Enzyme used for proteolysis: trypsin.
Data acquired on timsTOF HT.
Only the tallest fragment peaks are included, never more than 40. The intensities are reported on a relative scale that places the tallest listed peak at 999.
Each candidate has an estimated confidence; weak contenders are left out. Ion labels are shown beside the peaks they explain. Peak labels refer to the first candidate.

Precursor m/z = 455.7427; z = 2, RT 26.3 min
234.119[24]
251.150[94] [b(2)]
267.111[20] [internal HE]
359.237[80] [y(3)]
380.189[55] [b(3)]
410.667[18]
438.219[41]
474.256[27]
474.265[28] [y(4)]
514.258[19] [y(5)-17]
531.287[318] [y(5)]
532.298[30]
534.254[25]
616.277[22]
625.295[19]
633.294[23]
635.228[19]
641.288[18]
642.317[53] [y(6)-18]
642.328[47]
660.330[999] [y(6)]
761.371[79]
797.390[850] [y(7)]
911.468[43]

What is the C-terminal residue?
Arginine, symbol R.

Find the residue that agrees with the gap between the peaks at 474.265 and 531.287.
Subtraction gives 57.022, which matches the residue mass of glycine (G) (57.021).

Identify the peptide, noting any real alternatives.
1) LHEGDLAR (0.99)

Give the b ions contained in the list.
b2 and b3.

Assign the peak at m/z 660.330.
m/z 660.330, ion y(6), the last 6 residues (EGDLAR), charge 1+.

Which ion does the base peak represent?
That's y(6) at m/z 660.330, in other words the last 6 residues (EGDLAR), charge 1+.

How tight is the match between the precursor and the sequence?
Taking 455.7407 as the calculated m/z, the error equals +4.4 ppm.